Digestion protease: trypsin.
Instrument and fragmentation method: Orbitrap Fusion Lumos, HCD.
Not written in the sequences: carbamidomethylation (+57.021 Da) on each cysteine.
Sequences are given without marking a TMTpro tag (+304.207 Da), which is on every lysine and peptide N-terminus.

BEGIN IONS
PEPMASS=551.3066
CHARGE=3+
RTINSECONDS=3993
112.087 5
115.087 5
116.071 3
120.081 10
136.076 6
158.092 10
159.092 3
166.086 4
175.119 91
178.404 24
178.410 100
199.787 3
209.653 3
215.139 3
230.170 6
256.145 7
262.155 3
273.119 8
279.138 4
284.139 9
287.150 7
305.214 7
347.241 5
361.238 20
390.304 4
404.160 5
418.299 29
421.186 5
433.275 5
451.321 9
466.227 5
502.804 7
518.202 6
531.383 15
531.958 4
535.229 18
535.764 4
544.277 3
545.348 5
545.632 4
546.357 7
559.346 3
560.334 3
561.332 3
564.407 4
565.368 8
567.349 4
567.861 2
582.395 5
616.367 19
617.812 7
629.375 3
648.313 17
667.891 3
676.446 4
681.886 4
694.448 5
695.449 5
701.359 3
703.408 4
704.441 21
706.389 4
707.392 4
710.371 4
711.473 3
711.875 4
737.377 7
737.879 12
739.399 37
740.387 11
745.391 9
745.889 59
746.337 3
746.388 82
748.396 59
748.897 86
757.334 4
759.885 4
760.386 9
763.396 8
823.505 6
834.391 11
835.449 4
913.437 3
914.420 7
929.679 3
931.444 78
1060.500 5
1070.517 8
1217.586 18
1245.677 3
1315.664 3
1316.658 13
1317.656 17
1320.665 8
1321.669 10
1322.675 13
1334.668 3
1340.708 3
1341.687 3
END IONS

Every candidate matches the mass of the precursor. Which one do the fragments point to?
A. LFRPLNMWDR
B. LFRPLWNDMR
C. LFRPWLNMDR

LFRPWLNMDR, labeled C. The counts of b and y ions that match are 11 for A, 14 for B and 17 for C.

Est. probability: 99%
Fragment matches: 112.087 = imm R-NH3; 120.081 = imm F; 158.092 = y1-NH3; 159.092 = imm W; 175.119 = y1; 273.119 = y2-NH3; 305.214 = whole tag; 361.238 = b3 2+; 390.304 = a1; 404.160 = y3-NH3; 418.299 = b1; 421.186 = y3; 466.227 = y7 2+; 502.804 = b5 2+; 518.202 = y4-NH3; 535.229 = y4; 535.764 = y8-NH3 2+; 544.277 = y8 2+; 545.632 = precursor-NH3 3+; 559.346 = b6 2+; 565.368 = b2; 616.367 = b7 2+; 617.812 = y9 2+; 648.313 = y5; 681.886 = b8 2+; 704.441 = b3-NH3; 739.399 = b9 2+; 757.334 = internal PWLNMD; 834.391 = y6; 913.437 = y7-H2O; 914.420 = y7-NH3; 931.444 = y7; 1070.517 = y8-NH3; 1217.586 = y9-NH3